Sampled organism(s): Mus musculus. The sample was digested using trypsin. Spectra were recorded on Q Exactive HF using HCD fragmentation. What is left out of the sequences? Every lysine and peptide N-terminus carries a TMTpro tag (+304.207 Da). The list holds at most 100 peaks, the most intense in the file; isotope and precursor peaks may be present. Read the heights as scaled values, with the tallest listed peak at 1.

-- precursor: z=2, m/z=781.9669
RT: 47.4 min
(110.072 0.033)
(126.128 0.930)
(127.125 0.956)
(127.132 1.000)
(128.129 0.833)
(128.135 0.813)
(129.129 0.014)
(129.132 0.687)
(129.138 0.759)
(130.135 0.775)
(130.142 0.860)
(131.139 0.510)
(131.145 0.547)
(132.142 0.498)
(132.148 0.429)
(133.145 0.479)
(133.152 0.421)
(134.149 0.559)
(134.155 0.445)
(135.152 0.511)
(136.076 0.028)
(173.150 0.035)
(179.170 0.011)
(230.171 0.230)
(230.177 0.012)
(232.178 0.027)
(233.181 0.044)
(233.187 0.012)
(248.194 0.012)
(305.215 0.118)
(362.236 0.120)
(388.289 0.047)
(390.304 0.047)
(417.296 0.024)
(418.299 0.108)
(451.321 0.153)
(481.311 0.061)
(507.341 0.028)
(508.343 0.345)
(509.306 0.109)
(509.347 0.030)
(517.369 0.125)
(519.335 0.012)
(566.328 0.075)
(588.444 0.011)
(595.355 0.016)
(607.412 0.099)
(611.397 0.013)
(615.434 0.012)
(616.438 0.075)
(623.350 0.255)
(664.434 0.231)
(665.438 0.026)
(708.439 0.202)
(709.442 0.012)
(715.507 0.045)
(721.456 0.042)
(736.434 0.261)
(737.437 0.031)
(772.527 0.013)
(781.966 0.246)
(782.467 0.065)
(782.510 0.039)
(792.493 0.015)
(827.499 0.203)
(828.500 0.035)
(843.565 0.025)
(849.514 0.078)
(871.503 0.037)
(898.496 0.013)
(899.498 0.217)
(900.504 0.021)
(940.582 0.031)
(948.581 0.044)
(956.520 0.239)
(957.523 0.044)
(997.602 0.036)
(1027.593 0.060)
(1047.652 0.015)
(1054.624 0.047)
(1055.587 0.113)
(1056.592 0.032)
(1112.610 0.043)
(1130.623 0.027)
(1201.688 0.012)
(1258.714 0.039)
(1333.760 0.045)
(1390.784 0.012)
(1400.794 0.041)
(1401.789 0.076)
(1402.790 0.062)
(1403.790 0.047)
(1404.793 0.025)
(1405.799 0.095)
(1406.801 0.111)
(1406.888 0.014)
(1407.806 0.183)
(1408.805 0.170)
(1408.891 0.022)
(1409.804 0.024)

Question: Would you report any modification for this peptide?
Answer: No, there is none to report.

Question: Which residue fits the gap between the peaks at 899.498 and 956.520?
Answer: Spacing 57.022 -> glycine (G), residue mass 57.021.

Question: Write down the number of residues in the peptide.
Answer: 10 residues in total.

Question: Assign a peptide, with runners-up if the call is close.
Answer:
- GFGGIYGVGK - 0.99

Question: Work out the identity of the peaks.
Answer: 451.32 y(1), 508.34 y(2), 607.41 y(3), 664.43 y(4), 827.50 y(5), 940.58 y(6), 997.60 y(7), 1054.62 y(8), 1201.69 y(9), 362.24 b(1), 509.31 b(2), 566.33 b(3), 623.35 b(4), 736.43 b(5), 899.50 b(6), 956.52 b(7), 1055.59 b(8), 1112.61 b(9), 481.31 a(2), 595.36 a(4), 708.44 a(5), 871.50 a(6), 1027.59 a(8), 781.97 prec²⁺, 136.08 immonium Y, 305.22 whole tag, 126.13 tag reporter, 127.13 tag reporter, 127.13 tag reporter, 128.13 tag reporter, 128.14 tag reporter, 129.13 tag reporter, 129.13 tag reporter, 129.14 tag reporter, 130.14 tag reporter, 130.14 tag reporter, 131.14 tag reporter, 131.15 tag reporter, 132.14 tag reporter, 132.15 tag reporter, 133.15 tag reporter, 133.15 tag reporter, 134.15 tag reporter, 134.16 tag reporter, 135.15 tag reporter, 509.35 y(2) M+1, 665.44 y(4) M+1, 709.44 a(5) M+1, 737.44 b(5) M+1, 782.47 prec²⁺ M+1, 828.50 y(5) M+1, 900.50 b(6) M+1, 957.52 b(7) M+1, 1056.59 b(8) M+1

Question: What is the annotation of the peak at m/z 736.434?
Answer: Assignment for m/z 736.434: b(5), i.e. the first 5 residues (GFGGI), charge 1+.

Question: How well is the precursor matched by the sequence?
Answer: By calculation the m/z is 781.9630, which means an error of +5.0 ppm.

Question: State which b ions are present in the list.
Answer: b1, b2, b3, b4, b5, b6, b7, b8 and b9.

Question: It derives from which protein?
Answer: Probable aminopeptidase NPEPL1 (Npepl1, Q6NSR8), residues 224 to 233.